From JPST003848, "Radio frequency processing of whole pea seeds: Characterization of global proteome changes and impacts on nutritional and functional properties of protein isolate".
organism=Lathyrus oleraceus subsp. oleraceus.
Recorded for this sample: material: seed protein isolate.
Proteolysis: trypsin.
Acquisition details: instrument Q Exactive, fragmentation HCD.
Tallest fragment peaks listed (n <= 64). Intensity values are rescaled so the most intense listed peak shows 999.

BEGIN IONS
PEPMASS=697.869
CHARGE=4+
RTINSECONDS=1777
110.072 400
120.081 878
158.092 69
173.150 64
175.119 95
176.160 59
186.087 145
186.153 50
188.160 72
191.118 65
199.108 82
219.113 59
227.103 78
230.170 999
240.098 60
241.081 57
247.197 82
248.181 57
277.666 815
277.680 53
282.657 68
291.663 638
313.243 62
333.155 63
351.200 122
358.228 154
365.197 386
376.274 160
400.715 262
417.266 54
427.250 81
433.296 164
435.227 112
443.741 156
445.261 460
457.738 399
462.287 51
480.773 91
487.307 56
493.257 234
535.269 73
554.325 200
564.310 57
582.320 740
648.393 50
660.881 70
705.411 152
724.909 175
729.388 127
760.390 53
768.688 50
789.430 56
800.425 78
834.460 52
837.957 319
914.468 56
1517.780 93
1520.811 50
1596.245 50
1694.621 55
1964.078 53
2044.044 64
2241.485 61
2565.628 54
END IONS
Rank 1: (+229.16)-QSHFANAEPEQK(+229.16)EQ(+0.98)GSQGK(+229.16)
Probability correct: 0.95
Other candidates: -
Formula: C111[13C]12H193N30[15N]3O40; Explained intensity: 75%; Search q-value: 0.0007; Order not shown by the fragments: K12-E13, S16-Q17
Ions assigned:
* 376.274 = y1
* 433.296 = y2
* 648.393 = y4
* 705.411 = y5
* 834.460 = y6
* 660.881 = y8(2+)
* 724.909 = y9(2+)
* 789.430 = y10(2+)
* 837.957 = y11(2+)
* 358.228 = b1
* 445.261 = b2
* 582.320 = b3
* 291.663 = b3(2+)
* 729.388 = b4
* 365.197 = b4(2+)
* 800.425 = b5
* 400.715 = b5(2+)
* 914.468 = b6
* 457.738 = b6(2+)
* 493.257 = b7(2+)
* 427.250 = b2-H2O
* 564.310 = b3-H2O
* 282.657 = b3-H2O(2+)
* 417.266 = a2
* 554.325 = a3
* 158.092 = internal AN-CO
* 186.087 = internal AN
* 191.118 = internal FA-CO
* 199.108 = internal EP-CO
* 219.113 = internal FA
* 227.103 = internal EP
* 333.155 = internal FAN
* 487.307 = internal K(+229.16)E
* 110.072 = H immonium
* 120.081 = F immonium
* 230.170 = tag ion